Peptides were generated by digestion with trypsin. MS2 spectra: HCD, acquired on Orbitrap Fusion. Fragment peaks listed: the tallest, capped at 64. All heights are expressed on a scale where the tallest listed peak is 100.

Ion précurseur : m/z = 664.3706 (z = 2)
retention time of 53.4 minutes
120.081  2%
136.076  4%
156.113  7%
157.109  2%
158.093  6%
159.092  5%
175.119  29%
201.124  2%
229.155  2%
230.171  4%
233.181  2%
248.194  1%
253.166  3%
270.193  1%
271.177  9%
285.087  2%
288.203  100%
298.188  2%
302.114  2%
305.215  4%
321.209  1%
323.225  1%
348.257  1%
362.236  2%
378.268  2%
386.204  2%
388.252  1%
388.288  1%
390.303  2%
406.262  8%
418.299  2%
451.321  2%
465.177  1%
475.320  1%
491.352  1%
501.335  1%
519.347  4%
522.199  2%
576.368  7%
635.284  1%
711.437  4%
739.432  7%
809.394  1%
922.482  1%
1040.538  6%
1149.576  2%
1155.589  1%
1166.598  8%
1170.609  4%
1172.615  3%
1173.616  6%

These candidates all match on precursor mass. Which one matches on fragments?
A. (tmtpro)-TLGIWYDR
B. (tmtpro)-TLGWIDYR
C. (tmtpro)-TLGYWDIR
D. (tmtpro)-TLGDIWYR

(tmtpro)-TLGYWDIR, choice C.

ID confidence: 0.99
Peak assignments: 136.076 [immonium Y] | 157.109 [y(1)-H2O+] | 158.093 [y(1)-NH3+] | 159.092 [immonium W] | 175.119 [y(1)+] | 270.193 [y(2)-H2O+] | 271.177 [y(2)-NH3+] | 288.203 [y(2)+] | 302.114 [int. WD] | 305.215 [cleaved tag] | 378.268 [a(1)+] | 386.204 [y(3)-NH3+] | 406.262 [b(1)+] | 465.177 [int. YWD] | 491.352 [a(2)+] | 501.335 [b(2)-H2O+] | 519.347 [b(2)+] | 522.199 [int. GYWD] | 576.368 [b(3)+] | 711.437 [a(4)+] | 739.432 [b(4)+] | 809.394 [y(6)+] | 922.482 [y(7)+] | 1040.538 [b(6)+]